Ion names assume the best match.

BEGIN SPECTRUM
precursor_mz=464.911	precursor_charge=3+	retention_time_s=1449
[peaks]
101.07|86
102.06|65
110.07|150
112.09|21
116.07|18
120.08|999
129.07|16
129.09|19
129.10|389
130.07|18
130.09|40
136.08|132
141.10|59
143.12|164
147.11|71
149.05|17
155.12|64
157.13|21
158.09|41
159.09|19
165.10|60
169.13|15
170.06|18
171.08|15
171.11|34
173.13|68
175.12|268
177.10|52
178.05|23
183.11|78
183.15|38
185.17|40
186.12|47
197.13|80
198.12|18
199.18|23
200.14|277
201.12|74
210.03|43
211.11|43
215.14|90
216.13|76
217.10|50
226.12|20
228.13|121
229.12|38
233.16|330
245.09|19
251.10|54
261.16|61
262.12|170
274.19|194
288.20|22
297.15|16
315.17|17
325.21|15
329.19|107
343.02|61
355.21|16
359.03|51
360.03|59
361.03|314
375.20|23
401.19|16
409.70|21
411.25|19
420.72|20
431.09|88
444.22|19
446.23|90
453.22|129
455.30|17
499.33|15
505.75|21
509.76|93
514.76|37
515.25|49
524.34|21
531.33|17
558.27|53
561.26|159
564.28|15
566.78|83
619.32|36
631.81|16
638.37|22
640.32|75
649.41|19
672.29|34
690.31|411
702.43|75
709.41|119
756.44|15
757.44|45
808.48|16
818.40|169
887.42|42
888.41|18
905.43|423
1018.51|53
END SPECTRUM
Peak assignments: 175.12 [y1], 274.19 [y2], 446.23 [y3], 561.26 [y4], 690.31 [y5], 818.40 [y6], 409.70 [y6(2+)], 905.43 [y7], 453.22 [y7(2+)], 1018.51 [y8], 509.76 [y8(2+)], 566.78 [y9(2+)], 640.32 [y10(2+)], 261.16 [b2], 375.20 [b3], 158.09 [y1-NH3], 672.29 [y5-H2O], 401.19 [y6-NH3(2+)], 887.42 [y7-H2O], 888.41 [y7-NH3], 558.27 [y9-NH3(2+)], 631.81 [y10-NH3(2+)], 233.16 [a2], 173.13 [internal-LS-CO], 183.11 [internal-LS-H2O], 198.12 [internal-SK-H2O], 200.14 [internal-NL-CO], 201.12 [internal-LS], 216.13 [internal-SK], 228.13 [internal-NL], 262.12 [internal-FN], 297.15 [internal-NLS-H2O], 315.17 [internal-NLS], 102.06 [imm E], 112.09 [imm R-NH3], 120.08 [imm F]
Top hit: LFNLSKEDD[+57.0215]VR
Match confidence: fairly confident
Chemical formula: C60H97N17O21
Explained intensity: 58%
Bonds covered: 10 of 10
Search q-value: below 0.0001
Source protein: Small ribosomal subunit protein eS6 (RPS6, P62753)
Location: 144-154
Neutral mass: 1391.711 Da
Order taken from the database: none

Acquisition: Sample source (organism): Homo sapiens. Sample conditions: strain: HEK293T; material: cells; treatment: paclitaxel (mitotic arrest); time: mitosis; medium: DMEM with 10% fetal bovine serum; extract: anti-FLAG immunoprecipitation, in-gel digest. The protease used was trypsin. The instrument was Q Exactive HF, and the fragmentation method was HCD.